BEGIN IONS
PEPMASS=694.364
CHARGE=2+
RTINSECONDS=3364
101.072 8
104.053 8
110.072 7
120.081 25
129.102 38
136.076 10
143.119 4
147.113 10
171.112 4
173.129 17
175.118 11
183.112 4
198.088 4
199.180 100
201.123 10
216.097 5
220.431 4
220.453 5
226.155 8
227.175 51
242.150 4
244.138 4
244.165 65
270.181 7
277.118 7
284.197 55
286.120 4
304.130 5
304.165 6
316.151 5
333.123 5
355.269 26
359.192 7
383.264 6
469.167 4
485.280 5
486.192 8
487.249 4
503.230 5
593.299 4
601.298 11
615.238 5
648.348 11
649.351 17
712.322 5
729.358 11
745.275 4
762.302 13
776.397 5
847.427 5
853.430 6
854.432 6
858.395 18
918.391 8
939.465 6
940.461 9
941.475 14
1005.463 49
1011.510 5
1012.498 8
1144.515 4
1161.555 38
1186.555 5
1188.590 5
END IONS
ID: LLGVFEQNQDPK
Est. probability: 99%
Elemental formula: C62H98N16O20
Monoisotopic mass: 1386.7143 Da
Intensity explained: 69%
Bond coverage: 10 of 11
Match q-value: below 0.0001
Protein match: Diphosphoinositol polyphosphate phosphohydrolase 3-alpha (NUDT10, Q8NFP7)
Position in protein: 79-90
Taxon: Homo sapiens
Measured neutral mass: 1386.713 Da
Order not fixed by the main ion series: none
Identified fragments:
a2 199.180
y2 244.165
b3 284.197
b2 227.175
y8 1005.463
y10 1161.555
y1-H2O 129.102
a4 355.269
imm(F) 120.081
y7 858.395
y6 729.358
y5 601.298
y1 147.113
imm(Q) 101.072
int QNQD 486.192
y2-H2O 226.155
y3 359.192
int LGV 270.181
int FE 277.118
b4 383.264
int GVF 304.165
y6-NH3 712.322
y8^2+ 503.230
y4 487.249
int LG-CO 143.119
int LG 171.112

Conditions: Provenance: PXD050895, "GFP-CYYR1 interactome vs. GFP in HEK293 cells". The material is from Homo sapiens. Experimental condition: strain: HEK293; material: cell lysate; extract: GFP-Trap affinity pull-down. For digestion, trypsin was used. Run on Q Exactive HF-X, fragmented with HCD.